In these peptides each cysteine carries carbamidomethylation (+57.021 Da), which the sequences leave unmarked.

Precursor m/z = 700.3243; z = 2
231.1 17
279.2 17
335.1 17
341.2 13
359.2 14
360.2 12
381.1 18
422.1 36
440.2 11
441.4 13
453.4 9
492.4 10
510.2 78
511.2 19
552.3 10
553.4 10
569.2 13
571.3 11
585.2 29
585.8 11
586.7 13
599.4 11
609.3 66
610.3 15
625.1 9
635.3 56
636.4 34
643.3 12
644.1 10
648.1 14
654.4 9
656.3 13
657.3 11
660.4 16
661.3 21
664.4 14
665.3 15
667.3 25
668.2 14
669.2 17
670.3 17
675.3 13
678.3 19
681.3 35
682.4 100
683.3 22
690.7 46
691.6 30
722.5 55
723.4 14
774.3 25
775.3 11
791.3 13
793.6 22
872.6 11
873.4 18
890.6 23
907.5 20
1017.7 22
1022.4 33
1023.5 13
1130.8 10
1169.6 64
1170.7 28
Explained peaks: 381.1 = y3 +M(ox)SK, 510.2 = y4 +E, 609.3 = y5 +V, 722.5 = y6 +L, 793.6 = y7 +A, 907.5 = y8 +N, 1022.4 = y9 +D, 1169.6 = y10 +F, 231.1 = b2 +TE, 678.3 = b6, 791.3 = b7 +L, 660.4 = b6-H2O, 661.3 = b6-NH3, 774.3 = b7-NH3, 873.4 = b8-NH3, 511.2 = y4+i, 610.3 = y5+i, 723.4 = y6+i, 775.3 = b7-NH3+i, 1023.5 = y9+i, 1170.7 = y10+i
What it could be:
* TEFDNALVEM(ox)SK (0.99)
Chemical formula: C59H94N14O23S; Precursor mass error: +0.3 ppm; Intensity explained: 41%; Bonds covered: 8 of 11; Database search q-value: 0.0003; Species: Thermaerobacillus caldiproteolyticus; Order not fixed by the main ion series: T1-E2, M10-K12

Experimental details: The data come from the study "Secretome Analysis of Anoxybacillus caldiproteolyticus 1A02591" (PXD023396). The sample analysed here came from Thermaerobacillus caldiproteolyticus. Sample conditions: strain: 1A02591; material: culture supernatant (secretome); medium: casein medium (0.3% casein, 0.2% yeast extract, artificial seawater, pH 7.5); time: 12 h growth at 55°C; extract: TCA/acetone precipitated proteins, trypsin digest; genome: JAEILW000000000. Proteins were digested with trypsin. Peptides were fragmented with CID and the spectra were recorded on LTQ Orbitrap Elite. Fragment masses are of low resolution, good to about 0.5 m/z.